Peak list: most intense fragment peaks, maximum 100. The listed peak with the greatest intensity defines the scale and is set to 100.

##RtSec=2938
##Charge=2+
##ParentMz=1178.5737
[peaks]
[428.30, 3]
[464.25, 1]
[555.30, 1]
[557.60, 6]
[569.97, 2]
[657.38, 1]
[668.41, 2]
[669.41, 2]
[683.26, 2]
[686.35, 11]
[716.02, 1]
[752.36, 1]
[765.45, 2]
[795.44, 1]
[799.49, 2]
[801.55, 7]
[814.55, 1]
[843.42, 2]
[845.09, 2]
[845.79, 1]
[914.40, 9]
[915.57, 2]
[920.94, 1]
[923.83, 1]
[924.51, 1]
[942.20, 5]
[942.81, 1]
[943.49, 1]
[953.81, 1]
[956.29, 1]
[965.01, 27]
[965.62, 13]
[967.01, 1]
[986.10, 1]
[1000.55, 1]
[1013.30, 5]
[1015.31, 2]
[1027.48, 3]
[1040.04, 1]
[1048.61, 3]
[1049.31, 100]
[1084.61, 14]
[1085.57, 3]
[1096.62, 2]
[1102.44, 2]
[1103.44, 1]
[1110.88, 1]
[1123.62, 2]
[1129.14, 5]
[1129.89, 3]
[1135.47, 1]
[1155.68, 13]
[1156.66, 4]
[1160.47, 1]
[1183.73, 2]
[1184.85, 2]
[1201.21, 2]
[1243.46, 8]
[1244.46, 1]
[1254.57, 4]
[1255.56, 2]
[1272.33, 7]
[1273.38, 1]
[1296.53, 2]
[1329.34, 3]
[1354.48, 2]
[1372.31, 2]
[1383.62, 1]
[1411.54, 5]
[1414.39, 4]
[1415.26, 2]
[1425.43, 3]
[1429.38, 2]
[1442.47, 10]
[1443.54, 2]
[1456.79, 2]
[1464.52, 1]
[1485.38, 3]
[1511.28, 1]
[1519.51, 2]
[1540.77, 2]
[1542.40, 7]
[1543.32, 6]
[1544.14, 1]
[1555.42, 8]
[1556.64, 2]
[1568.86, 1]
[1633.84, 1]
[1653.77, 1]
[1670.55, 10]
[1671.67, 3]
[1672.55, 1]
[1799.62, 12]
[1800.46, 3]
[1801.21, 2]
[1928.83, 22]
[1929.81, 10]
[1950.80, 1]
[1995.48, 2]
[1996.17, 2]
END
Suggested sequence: VC[Carbamidomethyl]PAPC[Carbamidomethyl]EGAC[Carbamidomethyl]VAGLIDEPVTIK
Match confidence: 0.99
PTMs: carbamidomethylation on C2, carbamidomethylation on C6 and carbamidomethylation on C10
Formula: C100H166N26O33S3
Monoisotopic mass: 2355.1273 Da
Intensity explained: 66%
Cleavages seen: 12 of 21
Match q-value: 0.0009
Fragment matches:
- 428.30: b4
- 668.41: y6-H2O
- 686.35: y6
- 914.40: y8
- 915.57: y8 M+1
- 942.20: b9
- 965.01: y18²⁺
- 1027.48: y9
- 1049.31: y20²⁺
- 1084.61: y10
- 1085.57: y10 M+1
- 1102.44: b10
- 1103.44: b10 M+1
- 1129.14: y21²⁺
- 1155.68: y11
- 1156.66: y11 M+1
- 1254.57: y12
- 1255.56: y12 M+1
- 1272.33: b12
- 1273.38: b12 M+1
- 1329.34: b13
- 1425.43: b14-NH3
- 1442.47: b14
- 1443.54: b14 M+1
- 1555.42: b15
- 1670.55: b16
- 1799.62: b17
- 1800.46: b17 M+1
- 1928.83: y18
- 1929.81: y18 M+1

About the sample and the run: Experimental condition: organism: Thraustochytrium sp; strain: ATCC 26185; material: cells; treatment: NaCl 0 g/L. The protease used was trypsin. Fragment ions were generated by CID. Fragment tolerance: 0.5 m/z.